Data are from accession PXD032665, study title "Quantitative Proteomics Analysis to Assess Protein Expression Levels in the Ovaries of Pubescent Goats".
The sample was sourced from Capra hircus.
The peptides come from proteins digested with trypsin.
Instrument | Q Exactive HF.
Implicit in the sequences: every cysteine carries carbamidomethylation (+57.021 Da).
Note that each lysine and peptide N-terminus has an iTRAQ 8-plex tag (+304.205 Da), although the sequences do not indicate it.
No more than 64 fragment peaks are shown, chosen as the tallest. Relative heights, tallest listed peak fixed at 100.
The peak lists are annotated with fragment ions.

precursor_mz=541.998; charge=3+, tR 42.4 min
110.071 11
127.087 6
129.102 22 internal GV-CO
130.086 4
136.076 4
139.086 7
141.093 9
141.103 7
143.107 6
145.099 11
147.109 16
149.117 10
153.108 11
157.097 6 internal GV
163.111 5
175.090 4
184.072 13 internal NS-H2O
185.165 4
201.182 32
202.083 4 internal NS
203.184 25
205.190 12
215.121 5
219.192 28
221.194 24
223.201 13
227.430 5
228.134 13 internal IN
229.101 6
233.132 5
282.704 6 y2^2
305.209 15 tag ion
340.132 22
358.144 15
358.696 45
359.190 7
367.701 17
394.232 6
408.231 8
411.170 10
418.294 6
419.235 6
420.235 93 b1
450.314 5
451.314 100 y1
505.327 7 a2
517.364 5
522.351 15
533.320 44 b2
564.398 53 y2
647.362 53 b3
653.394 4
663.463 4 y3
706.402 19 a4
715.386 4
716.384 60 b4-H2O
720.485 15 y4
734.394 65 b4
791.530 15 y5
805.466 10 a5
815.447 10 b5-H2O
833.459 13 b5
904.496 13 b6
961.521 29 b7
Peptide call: DINSVAGVLK
How sure: 99%
Modifications: only the fixed ones
Elemental formula: C58[13C]14H126N18[15N]2O21
Matched intensity: 61%
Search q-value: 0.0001
Neutral mass: 1622.972 Da
Stretches of unproven order: none